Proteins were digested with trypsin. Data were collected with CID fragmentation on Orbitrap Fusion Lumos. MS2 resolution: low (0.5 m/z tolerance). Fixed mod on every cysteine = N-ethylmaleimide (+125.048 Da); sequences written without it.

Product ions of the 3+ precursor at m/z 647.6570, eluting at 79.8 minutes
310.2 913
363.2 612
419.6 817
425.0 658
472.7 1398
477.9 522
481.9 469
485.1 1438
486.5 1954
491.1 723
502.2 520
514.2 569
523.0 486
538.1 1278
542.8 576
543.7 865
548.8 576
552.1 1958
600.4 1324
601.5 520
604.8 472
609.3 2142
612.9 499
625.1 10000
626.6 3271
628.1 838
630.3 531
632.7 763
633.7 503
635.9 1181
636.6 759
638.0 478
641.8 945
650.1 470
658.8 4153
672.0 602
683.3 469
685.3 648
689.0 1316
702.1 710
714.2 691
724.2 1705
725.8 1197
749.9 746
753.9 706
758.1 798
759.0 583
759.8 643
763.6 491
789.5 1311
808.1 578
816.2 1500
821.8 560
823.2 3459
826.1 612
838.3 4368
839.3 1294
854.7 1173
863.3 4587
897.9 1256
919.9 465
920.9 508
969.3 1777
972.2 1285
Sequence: TNFKPTPWMNVSLDYK
Confidence: secure, 99%
Molecular formula: C90H133N21O25S | Calculated monoisotopic mass: 1939.9502 Da | Share of listed intensity explained: 60% | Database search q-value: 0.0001 | Order not shown by the fragments: T1-N2, F3-K4, P5-T6, P7-W8
Labelled peaks:
425.0,y3
538.1,y4
625.1,y5
724.2,y6
838.3,y7
419.6,y7^2+
969.3,y8
485.1,y8^2+
626.6,y10^2+
725.8,y12^2+
863.3,y14^2+
491.1,b4
972.2,b8
486.5,b8^2+
552.1,b9^2+
609.3,b10^2+
658.8,b11^2+
702.1,b12^2+
816.2,b14^2+
897.9,b15^2+
641.8,prec-18^3+
839.3,y7 iso1